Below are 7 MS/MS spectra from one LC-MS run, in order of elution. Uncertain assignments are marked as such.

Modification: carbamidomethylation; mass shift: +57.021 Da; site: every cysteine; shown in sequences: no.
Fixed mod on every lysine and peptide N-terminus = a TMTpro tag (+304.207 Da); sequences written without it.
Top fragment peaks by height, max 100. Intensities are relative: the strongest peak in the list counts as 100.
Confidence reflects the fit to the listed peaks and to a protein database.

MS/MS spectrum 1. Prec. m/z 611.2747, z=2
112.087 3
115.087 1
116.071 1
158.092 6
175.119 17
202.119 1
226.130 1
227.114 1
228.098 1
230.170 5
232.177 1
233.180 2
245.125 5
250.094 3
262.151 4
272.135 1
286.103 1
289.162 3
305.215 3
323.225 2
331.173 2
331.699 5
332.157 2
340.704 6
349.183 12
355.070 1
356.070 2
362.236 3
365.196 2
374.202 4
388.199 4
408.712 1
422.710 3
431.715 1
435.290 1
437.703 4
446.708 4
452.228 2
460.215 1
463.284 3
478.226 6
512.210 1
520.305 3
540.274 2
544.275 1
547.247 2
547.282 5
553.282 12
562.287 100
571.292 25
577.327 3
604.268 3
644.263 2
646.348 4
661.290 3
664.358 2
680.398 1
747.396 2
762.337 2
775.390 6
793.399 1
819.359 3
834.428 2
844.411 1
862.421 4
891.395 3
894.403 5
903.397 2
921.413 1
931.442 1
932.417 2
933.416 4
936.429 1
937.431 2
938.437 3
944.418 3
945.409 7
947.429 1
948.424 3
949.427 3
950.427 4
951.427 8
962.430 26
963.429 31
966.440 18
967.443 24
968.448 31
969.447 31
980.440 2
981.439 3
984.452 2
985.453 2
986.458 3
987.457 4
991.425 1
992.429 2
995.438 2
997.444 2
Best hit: GTGGS(+79.97)ESSR
Estimated probability: 99%
Assigned peaks: 112.087 is immonium R-NH3 | 158.092 is y1-NH3 | 175.119 is y1 | 245.125 is y2-NH3 | 262.151 is y2 | 305.215 is cleaved tag | 331.173 is y3-H2O | 332.157 is y3-NH3 | 349.183 is y3 | 362.236 is b1 | 435.290 is a2 | 460.215 is y4-H2O | 463.284 is b2 | 478.226 is y4 | 520.305 is b3 | 547.247 is y5-H3PO4 | 562.287 is precursor-H3PO4^2 | 577.327 is b4 | 604.268 is y6-H3PO4 | 646.348 is b5-H3PO4 | 661.290 is y7-H3PO4 | 762.337 is y8-H3PO4 | 775.390 is b6-H3PO4 | 862.421 is b7-H3PO4

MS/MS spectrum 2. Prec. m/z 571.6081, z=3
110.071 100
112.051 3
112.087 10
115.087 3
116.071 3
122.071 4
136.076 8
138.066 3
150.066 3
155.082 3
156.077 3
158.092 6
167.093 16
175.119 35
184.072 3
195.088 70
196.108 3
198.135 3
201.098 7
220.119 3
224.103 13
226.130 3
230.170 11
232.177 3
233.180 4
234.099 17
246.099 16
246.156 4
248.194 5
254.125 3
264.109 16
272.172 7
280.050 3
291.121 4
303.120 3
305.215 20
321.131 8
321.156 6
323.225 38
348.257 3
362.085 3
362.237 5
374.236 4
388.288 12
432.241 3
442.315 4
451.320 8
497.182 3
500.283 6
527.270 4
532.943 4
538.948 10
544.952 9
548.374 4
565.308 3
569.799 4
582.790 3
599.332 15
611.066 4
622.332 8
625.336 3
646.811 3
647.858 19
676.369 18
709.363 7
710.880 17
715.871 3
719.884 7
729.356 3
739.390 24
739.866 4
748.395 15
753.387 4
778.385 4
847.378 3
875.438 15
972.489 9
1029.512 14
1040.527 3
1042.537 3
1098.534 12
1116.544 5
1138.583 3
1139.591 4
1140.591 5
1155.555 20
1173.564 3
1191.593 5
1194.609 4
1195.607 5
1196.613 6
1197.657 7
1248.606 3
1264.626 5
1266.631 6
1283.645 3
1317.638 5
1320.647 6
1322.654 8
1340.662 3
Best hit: HGSGPPS(+79.97)SGGGLYR
Estimated probability: 95%
Assigned peaks: 110.071 is immonium H | 112.087 is immonium R-NH3 | 136.076 is immonium Y | 158.092 is y1-NH3 | 175.119 is y1 | 305.215 is cleaved tag | 321.156 is y2-NH3 | 538.948 is precursor-H3PO4^3 | 565.308 is y5 | 582.790 is b11-H3PO4^2 | 622.332 is y6 | 625.336 is b4-H2O | 709.363 is y7 | 778.385 is y8-H3PO4 | 875.438 is y9-H3PO4 | 972.489 is y10-H3PO4 | 1029.512 is y11-H3PO4 | 1116.544 is y12-H3PO4 | 1173.564 is y13-H3PO4

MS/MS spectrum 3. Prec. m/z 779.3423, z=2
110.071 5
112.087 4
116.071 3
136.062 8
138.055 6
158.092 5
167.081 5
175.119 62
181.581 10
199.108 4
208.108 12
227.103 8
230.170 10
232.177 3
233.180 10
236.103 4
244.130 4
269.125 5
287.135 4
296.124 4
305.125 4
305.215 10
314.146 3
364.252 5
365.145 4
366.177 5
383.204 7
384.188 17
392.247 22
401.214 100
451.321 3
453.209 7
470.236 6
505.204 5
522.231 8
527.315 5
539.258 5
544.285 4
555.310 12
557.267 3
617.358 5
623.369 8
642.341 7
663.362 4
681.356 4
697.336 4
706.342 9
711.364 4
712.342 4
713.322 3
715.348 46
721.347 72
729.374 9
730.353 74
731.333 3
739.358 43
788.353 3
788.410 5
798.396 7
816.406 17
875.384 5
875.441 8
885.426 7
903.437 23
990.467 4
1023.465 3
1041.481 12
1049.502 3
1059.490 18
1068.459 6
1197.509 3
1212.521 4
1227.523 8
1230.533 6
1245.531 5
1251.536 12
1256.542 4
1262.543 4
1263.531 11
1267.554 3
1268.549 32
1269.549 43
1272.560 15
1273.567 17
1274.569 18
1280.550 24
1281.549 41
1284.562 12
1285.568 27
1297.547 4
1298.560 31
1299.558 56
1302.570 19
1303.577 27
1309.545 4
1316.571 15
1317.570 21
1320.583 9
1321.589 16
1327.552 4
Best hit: SYSSSSSS(+79.97)PER
Estimated probability: 99%
Assigned peaks: 112.087 is immonium R-NH3 | 158.092 is y1-NH3 | 175.119 is y1 | 287.135 is y2-NH3 | 305.215 is cleaved tag | 364.252 is a1 | 383.204 is y3-H2O | 384.188 is y3-NH3 | 392.247 is b1 | 401.214 is y3 | 470.236 is y4-H3PO4 | 527.315 is a2 | 555.310 is b2 | 557.267 is y5-H3PO4 | 642.341 is b3 | 711.364 is b4-H2O | 729.374 is b4 | 730.353 is precursor-H3PO4^2 | 731.333 is y7-H3PO4 | 788.410 is a5 | 798.396 is b5-H2O | 816.406 is b5 | 875.441 is a6 | 885.426 is b6-H2O | 903.437 is b6 | 990.467 is b7 | 1059.490 is b8-H3PO4 | 1068.459 is y10-H3PO4

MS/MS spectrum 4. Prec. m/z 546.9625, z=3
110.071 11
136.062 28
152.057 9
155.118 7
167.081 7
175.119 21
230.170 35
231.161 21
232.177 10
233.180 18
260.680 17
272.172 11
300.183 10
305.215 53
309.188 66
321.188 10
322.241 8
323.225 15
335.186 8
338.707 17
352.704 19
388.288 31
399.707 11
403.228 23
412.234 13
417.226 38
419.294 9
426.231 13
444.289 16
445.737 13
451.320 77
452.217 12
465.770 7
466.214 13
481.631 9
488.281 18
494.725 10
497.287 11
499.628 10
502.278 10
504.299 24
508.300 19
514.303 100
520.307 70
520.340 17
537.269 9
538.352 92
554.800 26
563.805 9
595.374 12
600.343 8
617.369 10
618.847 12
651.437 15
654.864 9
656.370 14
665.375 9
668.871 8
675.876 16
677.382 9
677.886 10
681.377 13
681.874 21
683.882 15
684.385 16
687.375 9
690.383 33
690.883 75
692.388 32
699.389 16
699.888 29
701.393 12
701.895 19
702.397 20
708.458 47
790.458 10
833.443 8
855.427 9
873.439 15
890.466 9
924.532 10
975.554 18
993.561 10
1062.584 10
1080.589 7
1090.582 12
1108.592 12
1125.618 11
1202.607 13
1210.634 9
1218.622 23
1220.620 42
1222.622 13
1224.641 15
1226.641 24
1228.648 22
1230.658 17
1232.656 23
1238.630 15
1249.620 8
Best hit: RSS(+79.97)SEGLSK
Estimated probability: 90%
Close rivals: RS(+79.97)SSEGLSK (5%)
Assigned peaks (best match): 231.161 is b1^2 | 305.215 is cleaved tag | 309.188 is b3-H3PO4^2 | 352.704 is b4-H3PO4^2 | 417.226 is b5-H3PO4^2 | 445.737 is b6-H3PO4^2 | 451.320 is y1 | 466.214 is b5^2 | 494.725 is b6^2 | 502.278 is b7-H3PO4^2 | 514.303 is precursor-H3PO4^3 | 520.340 is y2-H2O | 537.269 is y7-H2O^2 | 538.352 is y2 | 617.369 is b3-H3PO4 | 651.437 is y3 | 708.458 is y4 | 833.443 is b5-H3PO4 | 890.466 is b6-H3PO4 | 924.532 is y6 | 993.561 is y7-H3PO4 | 1080.589 is y8-H3PO4 | 1090.582 is b8-H3PO4

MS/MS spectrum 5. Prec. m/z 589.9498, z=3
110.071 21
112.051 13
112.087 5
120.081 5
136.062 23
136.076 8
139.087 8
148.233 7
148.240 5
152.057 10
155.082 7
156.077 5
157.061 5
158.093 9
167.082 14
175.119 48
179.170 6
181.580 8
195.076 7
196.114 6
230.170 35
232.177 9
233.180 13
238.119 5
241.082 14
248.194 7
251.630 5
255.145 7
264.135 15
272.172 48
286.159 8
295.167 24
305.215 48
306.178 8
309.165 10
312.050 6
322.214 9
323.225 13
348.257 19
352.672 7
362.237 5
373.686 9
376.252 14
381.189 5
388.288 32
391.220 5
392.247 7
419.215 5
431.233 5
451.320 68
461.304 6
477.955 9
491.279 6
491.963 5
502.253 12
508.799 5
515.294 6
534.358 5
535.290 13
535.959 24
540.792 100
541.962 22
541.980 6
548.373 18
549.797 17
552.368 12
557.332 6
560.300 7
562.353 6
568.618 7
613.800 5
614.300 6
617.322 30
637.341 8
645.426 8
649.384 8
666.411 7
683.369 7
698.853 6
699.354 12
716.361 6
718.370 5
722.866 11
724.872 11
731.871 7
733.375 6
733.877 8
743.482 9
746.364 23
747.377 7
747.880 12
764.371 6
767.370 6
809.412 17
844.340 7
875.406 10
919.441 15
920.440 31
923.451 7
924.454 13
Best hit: ADS(+79.97)GEEENTK
Estimated probability: 99%
Assigned peaks: 305.215 is cleaved tag | 348.257 is a1 | 376.252 is b1 | 451.320 is y1 | 491.279 is b2 | 534.358 is y2-H2O | 552.368 is y2 | 560.300 is b3-H3PO4 | 617.322 is b4-H3PO4 | 649.384 is y3-NH3 | 666.411 is y3 | 746.364 is b5-H3PO4 | 844.340 is b5 | 875.406 is b6-H3PO4

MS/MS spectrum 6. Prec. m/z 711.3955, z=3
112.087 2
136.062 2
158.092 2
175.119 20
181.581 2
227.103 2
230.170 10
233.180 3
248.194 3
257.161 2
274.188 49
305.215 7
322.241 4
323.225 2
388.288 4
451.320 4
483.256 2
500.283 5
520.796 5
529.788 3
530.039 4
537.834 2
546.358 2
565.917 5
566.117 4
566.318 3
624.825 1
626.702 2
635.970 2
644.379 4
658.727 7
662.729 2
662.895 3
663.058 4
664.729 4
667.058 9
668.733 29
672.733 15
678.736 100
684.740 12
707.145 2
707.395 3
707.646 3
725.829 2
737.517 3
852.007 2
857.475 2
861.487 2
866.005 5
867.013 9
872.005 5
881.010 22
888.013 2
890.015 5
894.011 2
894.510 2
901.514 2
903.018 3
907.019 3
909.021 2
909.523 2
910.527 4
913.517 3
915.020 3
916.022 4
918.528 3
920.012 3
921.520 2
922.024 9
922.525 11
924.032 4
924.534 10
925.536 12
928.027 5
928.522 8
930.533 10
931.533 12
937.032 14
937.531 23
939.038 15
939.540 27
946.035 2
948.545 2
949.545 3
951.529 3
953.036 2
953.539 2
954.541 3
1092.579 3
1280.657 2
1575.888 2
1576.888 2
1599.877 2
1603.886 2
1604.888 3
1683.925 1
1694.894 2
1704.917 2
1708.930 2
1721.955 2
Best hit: KT(+79.97)SSSSRPLPEVR
Estimated probability: 55%
Close rivals: KTSS(+79.97)SSRPLPEVR (25%); KTS(+79.97)SSSRPLPEVR (15%)
Assigned peaks (best match): 112.087 is immonium R-NH3 | 158.092 is y1-NH3 | 175.119 is y1 | 257.161 is y2-NH3 | 274.188 is y2 | 305.215 is cleaved tag | 483.256 is y4-NH3 | 500.283 is y4 | 520.796 is y9^2 | 624.825 is b6-H2O^2 | 662.895 is b7-H3PO4^2 | 678.736 is precursor-H3PO4^3 | 737.517 is b1 | 881.010 is b11-H3PO4^2 | 918.528 is b2

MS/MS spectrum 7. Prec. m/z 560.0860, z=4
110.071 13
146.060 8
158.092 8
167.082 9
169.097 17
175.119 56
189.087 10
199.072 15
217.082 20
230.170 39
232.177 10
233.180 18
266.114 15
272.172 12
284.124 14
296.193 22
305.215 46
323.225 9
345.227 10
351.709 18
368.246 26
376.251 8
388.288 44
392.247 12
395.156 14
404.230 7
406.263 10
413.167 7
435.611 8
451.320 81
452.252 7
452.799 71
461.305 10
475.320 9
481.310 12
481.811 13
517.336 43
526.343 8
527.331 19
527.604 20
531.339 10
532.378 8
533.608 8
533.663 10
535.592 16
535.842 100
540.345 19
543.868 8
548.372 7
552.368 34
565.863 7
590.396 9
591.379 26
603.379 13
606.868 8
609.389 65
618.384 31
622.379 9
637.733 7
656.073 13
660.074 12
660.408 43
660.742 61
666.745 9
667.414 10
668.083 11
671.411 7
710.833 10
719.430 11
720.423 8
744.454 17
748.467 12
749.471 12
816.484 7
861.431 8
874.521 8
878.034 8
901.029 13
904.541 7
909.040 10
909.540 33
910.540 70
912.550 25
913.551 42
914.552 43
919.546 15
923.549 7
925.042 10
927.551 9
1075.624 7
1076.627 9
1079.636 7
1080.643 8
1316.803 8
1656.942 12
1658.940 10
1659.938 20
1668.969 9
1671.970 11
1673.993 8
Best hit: SKTQLS(+79.97)PSIKR
Estimated probability: 90%
Assigned peaks: 158.092 is y1-NH3 | 175.119 is y1 | 305.215 is cleaved tag | 392.247 is b1 | 452.799 is y5^2 | 527.331 is b4^2 | 535.592 is precursor-H3PO4^4 | 590.396 is y2-NH3 | 618.384 is b6-H3PO4^2 | 923.549 is y10^2

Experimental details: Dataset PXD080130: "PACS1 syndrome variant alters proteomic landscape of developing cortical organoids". The biological source of the sample is Homo sapiens. Conditions of this sample: material: cortical organoids. Proteolysis: trypsin. Peptides were fragmented with HCD and the spectra were recorded on Orbitrap Fusion Lumos.